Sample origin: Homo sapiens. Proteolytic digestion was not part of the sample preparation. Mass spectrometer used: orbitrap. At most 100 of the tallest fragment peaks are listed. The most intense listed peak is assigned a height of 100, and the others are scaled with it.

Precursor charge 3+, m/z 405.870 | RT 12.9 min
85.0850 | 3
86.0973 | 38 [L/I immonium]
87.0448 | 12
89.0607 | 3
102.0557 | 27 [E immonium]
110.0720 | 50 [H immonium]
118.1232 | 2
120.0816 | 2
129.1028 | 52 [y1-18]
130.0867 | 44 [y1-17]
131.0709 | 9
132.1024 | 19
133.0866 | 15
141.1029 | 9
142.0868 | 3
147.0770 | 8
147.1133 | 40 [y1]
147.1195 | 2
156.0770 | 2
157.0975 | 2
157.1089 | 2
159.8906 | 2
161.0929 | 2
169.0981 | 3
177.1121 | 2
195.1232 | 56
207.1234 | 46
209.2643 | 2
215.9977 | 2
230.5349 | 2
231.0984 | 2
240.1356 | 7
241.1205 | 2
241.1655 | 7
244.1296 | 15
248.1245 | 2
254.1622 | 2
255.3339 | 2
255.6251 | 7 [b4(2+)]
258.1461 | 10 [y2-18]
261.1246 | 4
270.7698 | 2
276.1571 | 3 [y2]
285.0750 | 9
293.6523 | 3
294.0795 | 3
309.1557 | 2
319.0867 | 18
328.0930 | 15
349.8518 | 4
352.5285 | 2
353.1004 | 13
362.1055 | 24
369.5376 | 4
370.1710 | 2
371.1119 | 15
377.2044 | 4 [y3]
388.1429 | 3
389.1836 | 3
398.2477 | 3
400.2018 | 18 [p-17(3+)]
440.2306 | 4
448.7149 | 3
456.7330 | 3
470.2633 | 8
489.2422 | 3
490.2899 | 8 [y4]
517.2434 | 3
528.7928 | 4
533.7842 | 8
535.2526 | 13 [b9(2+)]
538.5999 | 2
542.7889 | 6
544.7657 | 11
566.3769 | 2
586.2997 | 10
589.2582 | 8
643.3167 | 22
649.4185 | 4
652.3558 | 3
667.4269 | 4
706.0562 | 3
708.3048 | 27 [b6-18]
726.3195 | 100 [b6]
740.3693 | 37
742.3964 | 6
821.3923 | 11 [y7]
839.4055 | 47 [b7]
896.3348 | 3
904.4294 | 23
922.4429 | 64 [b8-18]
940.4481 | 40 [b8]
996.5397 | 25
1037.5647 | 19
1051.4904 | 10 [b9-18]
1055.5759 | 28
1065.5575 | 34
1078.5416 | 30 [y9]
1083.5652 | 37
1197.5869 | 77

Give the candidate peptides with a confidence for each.
HTRDTDLTEK
Match confidence: 99%
Other candidates: none in contention